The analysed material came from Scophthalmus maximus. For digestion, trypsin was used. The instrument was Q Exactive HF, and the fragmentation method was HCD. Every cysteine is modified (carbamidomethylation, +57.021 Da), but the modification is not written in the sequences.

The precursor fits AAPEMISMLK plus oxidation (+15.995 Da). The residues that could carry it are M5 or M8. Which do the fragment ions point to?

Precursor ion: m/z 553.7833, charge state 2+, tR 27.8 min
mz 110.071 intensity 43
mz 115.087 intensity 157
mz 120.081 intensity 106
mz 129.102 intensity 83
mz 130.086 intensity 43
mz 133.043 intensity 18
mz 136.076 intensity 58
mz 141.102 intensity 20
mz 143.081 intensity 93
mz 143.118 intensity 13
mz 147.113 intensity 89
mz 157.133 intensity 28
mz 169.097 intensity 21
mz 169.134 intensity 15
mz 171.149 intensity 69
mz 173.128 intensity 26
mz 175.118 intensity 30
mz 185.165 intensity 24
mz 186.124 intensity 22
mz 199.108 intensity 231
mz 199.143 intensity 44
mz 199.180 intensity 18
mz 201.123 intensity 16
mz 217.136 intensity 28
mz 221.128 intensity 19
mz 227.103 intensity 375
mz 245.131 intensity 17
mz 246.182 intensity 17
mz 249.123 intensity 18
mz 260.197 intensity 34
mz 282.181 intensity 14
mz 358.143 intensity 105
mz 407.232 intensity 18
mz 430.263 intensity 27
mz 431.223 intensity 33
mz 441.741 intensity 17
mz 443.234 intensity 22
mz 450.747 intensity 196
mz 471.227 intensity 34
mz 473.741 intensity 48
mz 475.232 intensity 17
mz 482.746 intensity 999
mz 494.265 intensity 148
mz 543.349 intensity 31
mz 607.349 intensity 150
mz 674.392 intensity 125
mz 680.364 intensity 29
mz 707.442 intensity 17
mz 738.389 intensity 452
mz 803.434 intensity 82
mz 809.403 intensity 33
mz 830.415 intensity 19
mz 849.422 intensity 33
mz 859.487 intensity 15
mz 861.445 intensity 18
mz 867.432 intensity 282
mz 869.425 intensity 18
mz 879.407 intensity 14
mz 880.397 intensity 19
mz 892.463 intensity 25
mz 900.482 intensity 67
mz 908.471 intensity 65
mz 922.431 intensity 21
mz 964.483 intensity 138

Looking at y3 at 407.232, y4 at 494.265 and y5 at 607.349, the match is with M8, not with M5. The modification lies on M8, hence AAPEMISM(ox)LK.

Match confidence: 99%
Identified fragments: 115.087 a2, 129.102 y1-H2O, 130.086 y1-NH3, 141.102 AP-CO internal, 143.081 b2, 147.113 y1, 169.097 AP internal, 173.128 IS-CO internal, 199.108 PE-CO internal, 201.123 IS internal, 217.136 MI-CO internal, 227.103 PE internal, 245.131 MI internal, 260.197 y2, 358.143 PEM internal, 407.232 y3, 430.263 y4-CH4SO, 450.747 y8-CH4SO 2+, 471.227 PEMI internal, 473.741 y8-H2O 2+, 482.746 y8 2+, 494.265 y4, 543.349 y5-CH4SO, 607.349 y5, 674.392 y6-CH4SO, 738.389 y6, 803.434 y7-CH4SO, 849.422 y7-H2O, 867.432 y7, 900.482 y8-CH4SO, 964.483 y8